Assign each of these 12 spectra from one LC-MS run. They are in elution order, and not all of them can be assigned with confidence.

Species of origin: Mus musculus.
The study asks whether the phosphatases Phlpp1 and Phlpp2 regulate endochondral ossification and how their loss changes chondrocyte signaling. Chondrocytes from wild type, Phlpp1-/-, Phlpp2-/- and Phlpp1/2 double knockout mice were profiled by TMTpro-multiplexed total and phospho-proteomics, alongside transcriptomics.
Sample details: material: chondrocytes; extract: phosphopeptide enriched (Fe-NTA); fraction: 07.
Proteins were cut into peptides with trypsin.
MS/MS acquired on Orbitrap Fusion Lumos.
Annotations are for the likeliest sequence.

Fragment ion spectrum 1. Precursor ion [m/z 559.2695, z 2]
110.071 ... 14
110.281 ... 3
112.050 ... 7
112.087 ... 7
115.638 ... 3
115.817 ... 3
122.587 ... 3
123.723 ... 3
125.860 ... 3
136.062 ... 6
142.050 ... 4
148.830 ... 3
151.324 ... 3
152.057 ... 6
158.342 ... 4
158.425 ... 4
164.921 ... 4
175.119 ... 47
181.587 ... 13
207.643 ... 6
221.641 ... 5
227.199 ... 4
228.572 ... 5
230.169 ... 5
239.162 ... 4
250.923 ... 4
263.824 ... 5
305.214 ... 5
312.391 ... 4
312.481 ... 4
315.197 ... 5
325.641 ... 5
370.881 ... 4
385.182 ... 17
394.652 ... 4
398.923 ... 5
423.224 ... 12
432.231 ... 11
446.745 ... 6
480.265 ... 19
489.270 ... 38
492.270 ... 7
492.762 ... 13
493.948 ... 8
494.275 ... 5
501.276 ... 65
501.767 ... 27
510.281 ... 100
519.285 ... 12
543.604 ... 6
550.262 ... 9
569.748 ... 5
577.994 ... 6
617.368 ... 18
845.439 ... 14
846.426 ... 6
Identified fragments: none
First choice: not identified

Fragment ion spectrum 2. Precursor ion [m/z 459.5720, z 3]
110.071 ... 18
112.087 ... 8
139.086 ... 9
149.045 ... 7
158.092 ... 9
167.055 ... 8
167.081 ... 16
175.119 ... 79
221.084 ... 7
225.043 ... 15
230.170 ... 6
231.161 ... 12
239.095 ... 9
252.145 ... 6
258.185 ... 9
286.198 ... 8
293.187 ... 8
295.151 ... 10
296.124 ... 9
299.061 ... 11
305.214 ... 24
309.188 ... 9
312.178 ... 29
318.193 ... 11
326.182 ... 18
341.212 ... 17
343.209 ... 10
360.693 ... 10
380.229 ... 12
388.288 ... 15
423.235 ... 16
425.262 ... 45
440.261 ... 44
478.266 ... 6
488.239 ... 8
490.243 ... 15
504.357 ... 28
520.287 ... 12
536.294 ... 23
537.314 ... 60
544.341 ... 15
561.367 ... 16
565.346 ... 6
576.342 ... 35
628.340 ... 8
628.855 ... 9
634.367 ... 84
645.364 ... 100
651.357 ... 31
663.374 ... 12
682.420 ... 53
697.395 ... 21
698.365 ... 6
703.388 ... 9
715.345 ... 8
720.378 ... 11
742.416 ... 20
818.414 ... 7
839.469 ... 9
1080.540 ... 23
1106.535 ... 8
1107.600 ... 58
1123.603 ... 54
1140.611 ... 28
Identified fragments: none
First choice: no confident match

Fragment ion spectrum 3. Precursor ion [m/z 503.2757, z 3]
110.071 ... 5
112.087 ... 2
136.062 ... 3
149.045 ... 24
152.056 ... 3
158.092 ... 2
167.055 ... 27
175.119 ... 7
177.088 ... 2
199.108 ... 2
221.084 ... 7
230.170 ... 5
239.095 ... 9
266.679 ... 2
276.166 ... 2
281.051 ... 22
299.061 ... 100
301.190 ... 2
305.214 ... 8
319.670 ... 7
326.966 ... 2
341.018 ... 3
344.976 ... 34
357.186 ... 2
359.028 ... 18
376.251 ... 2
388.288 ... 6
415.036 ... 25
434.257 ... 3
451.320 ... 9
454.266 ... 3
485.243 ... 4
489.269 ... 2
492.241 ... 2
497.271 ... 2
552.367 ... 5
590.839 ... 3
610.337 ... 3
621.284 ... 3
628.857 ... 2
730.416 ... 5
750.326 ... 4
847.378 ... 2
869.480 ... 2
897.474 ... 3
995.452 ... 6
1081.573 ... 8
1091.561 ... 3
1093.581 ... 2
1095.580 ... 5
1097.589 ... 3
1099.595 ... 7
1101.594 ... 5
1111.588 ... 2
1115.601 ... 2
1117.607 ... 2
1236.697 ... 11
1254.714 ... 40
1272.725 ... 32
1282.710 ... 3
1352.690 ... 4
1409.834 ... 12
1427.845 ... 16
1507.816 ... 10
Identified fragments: parent = 1507.816; y1 = 451.320; whole tag = 305.214; b4-H3PO4 = 730.416; y2 = 552.367; parent-H2O+++ = 497.271; b3-H3PO4++ = 301.190; b2++ = 266.679; imm. R-NH3 = 112.087; b1 = 376.251
First choice: [TMTpro]-ARS[Phospho]EQTK[TMTpro]
ID confidence: fairly high

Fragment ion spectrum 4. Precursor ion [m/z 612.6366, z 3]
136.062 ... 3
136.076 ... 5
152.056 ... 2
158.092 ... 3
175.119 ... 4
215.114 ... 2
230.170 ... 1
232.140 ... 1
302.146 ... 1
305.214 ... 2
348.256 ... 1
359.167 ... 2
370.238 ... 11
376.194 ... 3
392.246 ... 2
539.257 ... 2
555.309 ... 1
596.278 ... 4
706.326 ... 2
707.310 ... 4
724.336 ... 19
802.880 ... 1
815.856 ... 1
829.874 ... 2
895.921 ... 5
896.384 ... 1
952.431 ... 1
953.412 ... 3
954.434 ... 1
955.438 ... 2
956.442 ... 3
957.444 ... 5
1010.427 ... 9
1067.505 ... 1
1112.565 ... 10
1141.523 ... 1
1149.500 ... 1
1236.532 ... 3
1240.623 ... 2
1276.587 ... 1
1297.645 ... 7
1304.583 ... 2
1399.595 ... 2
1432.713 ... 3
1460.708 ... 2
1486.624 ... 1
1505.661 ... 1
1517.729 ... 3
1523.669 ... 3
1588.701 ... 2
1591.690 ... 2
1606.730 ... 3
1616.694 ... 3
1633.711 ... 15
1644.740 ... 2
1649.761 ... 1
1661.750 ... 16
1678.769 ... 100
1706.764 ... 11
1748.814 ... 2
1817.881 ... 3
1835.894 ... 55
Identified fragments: none
First choice: none found

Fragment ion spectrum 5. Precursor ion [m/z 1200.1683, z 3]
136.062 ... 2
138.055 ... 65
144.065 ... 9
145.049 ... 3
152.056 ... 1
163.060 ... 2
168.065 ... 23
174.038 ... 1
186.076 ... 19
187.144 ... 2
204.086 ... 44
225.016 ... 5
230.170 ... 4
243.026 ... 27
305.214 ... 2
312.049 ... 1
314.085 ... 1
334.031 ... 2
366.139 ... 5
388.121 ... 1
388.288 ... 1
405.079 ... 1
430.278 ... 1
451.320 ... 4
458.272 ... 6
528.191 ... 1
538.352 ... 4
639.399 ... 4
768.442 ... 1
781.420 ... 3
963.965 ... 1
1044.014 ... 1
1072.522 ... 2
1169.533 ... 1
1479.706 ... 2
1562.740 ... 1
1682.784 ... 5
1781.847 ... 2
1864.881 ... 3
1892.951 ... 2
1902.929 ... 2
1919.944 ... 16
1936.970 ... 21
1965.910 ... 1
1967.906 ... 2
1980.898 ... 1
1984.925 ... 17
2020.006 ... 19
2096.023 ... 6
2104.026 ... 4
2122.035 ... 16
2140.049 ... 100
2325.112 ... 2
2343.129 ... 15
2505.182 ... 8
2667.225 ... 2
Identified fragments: none
First choice: no peptide assigned

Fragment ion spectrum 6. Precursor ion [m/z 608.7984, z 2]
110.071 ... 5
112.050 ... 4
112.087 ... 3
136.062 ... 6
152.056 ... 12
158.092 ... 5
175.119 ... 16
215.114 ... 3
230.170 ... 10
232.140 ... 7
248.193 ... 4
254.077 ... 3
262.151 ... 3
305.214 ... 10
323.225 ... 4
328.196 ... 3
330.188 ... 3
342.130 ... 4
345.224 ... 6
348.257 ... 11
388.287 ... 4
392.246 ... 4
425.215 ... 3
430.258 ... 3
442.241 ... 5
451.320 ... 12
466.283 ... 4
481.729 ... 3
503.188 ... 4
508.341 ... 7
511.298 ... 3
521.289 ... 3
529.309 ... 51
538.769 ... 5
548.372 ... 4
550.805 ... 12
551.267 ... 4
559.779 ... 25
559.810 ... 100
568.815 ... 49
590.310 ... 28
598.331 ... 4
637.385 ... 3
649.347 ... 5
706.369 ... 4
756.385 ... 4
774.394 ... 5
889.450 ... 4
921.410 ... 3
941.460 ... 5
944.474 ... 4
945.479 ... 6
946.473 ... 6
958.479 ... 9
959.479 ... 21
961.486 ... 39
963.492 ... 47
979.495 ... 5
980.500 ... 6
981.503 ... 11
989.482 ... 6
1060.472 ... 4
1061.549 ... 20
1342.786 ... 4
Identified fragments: parent-H3PO4++ = 559.810; y5 = 529.309; b3-H3PO4 = 590.310; y1 = 175.119; whole tag = 305.214; y2 = 232.140; y3 = 345.224; b5-H3PO4 = 774.394; y1-NH3 = 158.092; y6-H3PO4 = 598.331; b1 = 392.246; y5-H2O = 511.298; b2 = 521.289; imm. R-NH3 = 112.087; y3-NH3 = 328.196; y2-NH3 = 215.114
First choice: [TMTpro]-SES[Phospho]PSLGR
ID confidence: fairly high

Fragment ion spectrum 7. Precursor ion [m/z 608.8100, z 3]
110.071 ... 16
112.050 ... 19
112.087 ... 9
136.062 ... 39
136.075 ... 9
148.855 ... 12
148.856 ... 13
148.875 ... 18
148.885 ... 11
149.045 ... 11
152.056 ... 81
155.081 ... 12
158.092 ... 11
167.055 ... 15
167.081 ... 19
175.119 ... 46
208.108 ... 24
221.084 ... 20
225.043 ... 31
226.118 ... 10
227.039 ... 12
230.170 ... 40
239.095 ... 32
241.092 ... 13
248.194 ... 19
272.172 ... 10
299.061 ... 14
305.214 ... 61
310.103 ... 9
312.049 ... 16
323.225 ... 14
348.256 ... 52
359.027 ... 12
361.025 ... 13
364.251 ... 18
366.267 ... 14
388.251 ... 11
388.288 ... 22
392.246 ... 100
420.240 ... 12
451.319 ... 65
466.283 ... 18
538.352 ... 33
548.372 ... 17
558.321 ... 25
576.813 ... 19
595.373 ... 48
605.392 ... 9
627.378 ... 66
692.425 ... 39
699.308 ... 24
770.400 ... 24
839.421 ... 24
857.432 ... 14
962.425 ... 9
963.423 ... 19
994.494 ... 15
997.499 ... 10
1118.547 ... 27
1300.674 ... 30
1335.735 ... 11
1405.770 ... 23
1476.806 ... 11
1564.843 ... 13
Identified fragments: none
First choice: none found

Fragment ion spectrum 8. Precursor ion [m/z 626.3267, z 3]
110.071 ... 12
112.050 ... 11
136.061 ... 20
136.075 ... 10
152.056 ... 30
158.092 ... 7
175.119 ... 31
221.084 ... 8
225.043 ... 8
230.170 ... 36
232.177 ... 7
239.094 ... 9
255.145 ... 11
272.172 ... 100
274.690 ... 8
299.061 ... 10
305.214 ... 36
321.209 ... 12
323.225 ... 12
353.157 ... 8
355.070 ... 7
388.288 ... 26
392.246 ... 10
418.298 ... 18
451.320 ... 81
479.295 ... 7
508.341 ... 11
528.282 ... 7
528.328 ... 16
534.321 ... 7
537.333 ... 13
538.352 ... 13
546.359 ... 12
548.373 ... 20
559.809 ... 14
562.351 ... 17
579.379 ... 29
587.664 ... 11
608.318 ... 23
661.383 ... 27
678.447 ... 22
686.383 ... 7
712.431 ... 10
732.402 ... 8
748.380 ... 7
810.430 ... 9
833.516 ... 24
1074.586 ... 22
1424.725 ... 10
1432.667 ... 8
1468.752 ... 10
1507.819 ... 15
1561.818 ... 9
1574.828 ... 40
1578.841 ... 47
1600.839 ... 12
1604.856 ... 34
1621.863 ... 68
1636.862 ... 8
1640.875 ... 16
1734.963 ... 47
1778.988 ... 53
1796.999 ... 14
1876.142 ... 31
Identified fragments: y2 = 272.172; whole tag = 305.214; y1 = 175.119; b3 = 661.383; y4 = 833.516; b1 = 418.298; b8-H3PO4 = 1507.819; y7-H3PO4++ = 559.809; b2 = 546.359; y2-NH3 = 255.145; y1-NH3 = 158.092
First choice: [TMTpro]-LQDTS[Phospho]DK[TMTpro]EPR
ID confidence: low
Runners-up: [TMTpro]-LQDT[Phospho]SDK[TMTpro]EPR, very low
Same sequence; the site is what is uncertain.

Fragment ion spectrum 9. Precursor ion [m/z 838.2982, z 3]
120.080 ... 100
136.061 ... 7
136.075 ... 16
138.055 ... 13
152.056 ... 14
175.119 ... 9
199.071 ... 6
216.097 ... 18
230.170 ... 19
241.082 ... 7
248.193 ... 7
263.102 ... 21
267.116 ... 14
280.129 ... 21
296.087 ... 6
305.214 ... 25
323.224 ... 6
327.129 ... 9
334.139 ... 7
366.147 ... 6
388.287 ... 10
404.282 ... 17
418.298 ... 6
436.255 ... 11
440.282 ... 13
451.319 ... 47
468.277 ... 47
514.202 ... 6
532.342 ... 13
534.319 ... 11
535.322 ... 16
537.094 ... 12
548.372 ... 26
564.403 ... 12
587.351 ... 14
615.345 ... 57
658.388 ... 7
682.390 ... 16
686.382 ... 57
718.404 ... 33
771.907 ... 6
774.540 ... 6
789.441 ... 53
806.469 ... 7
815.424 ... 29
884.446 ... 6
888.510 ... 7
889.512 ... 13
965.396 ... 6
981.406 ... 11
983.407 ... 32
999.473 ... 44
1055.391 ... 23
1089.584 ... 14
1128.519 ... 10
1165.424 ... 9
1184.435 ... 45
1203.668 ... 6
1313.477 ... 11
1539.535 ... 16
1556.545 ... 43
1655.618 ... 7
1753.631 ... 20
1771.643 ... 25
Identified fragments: none
First choice: unidentified

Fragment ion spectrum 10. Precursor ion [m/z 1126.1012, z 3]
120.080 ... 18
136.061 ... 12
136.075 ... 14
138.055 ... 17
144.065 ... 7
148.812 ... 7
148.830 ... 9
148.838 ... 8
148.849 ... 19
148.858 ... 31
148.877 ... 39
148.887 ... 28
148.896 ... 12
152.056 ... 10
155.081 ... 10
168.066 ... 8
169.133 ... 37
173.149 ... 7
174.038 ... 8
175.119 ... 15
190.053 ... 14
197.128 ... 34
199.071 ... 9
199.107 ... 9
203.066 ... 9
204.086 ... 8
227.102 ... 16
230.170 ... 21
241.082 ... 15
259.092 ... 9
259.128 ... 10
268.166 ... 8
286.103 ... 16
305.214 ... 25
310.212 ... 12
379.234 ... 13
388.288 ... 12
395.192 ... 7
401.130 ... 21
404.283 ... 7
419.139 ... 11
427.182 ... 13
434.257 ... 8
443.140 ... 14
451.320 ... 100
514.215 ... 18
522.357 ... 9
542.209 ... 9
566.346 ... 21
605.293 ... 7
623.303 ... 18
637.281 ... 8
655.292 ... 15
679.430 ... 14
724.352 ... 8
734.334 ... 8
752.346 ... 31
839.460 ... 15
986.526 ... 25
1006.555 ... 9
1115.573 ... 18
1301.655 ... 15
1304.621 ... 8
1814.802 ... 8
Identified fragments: none
First choice: no peptide assigned

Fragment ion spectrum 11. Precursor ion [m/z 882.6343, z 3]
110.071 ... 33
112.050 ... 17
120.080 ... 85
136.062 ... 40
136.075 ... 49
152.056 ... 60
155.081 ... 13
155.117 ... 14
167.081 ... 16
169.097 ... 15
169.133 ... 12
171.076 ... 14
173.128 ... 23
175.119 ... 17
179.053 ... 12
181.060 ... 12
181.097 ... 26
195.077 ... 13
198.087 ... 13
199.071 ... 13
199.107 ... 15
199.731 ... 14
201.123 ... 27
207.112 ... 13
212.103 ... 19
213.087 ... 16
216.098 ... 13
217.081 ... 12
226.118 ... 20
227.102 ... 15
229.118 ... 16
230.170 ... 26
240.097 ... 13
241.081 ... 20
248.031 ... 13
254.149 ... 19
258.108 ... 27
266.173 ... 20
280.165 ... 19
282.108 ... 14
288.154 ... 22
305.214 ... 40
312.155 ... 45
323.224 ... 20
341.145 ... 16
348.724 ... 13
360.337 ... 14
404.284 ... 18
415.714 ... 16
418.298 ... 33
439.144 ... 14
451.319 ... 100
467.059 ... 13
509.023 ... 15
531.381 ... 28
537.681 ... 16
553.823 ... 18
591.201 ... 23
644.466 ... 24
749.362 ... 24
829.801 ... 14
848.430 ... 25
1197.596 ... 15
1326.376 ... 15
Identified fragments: none
First choice: unidentified

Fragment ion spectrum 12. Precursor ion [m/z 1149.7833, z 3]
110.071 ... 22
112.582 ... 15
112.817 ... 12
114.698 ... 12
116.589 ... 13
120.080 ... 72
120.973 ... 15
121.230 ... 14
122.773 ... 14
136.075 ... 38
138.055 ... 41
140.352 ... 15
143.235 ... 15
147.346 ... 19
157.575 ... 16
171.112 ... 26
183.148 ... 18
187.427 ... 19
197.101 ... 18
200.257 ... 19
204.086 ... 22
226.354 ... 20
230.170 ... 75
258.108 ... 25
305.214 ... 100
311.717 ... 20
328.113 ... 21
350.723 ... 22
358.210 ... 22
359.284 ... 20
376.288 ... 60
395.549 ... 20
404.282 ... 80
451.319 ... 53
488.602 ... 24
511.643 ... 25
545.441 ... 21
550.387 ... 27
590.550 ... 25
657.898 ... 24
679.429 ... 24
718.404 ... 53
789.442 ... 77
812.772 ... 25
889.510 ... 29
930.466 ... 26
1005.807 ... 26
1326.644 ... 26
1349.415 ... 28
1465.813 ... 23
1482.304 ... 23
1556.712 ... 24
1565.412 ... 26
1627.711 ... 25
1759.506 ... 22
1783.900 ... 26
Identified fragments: none
First choice: no peptide assigned